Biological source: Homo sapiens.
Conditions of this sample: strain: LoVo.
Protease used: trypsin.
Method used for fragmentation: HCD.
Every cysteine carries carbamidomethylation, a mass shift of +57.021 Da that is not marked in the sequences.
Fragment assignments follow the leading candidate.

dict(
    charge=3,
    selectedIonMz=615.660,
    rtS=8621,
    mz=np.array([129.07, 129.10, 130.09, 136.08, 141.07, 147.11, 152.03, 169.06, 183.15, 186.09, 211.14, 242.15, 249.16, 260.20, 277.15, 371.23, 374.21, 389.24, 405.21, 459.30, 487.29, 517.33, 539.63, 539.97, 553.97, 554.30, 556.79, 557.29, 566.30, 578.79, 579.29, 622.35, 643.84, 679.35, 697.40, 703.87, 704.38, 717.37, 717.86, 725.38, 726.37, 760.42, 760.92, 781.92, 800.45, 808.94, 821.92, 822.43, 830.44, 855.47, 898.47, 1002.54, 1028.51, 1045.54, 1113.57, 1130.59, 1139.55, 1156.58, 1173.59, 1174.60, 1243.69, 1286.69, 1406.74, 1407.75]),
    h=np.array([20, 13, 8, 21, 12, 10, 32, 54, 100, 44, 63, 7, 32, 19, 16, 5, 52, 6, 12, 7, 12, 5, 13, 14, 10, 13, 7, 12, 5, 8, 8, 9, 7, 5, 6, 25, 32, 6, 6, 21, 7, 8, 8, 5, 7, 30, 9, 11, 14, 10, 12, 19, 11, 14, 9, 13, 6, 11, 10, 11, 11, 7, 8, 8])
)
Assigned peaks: 147.11 y1 | 260.20 y2 | 389.24 y3 | 517.33 y4 | 855.47 y7 | 1002.54 y8 | 1130.59 y9 | 1243.69 y10 | 622.35 y10 2+ | 1406.74 y11 | 703.87 y11 2+ | 760.42 y12 2+ | 808.94 y13 2+ | 539.63 y13 3+ | 129.10 y1-H2O | 130.09 y1-NH3 | 371.23 y3-H2O | 1113.57 y9-NH3 | 556.79 y9-H2O 2+ | 557.29 y9-NH3 2+ | 374.21 int(PIY) | 405.21 int(YIQ) | 487.29 int(PIYI) | 136.08 Imm-Y | 539.97 y13 3+ isotope | 704.38 y11 2+ isotope | 760.92 y12 2+ isotope | 1407.75 y11 isotope
Leading candidate: (+43.01)-GQPIYIQFSNHKELK
Estimated confidence: fair
Alternatives: GQPIYIQFSNHK(+43.01)ELK - speculative
The site of the modification is ambiguous.
Species: Homo sapiens; Precursor neutral mass: 1843.958 Da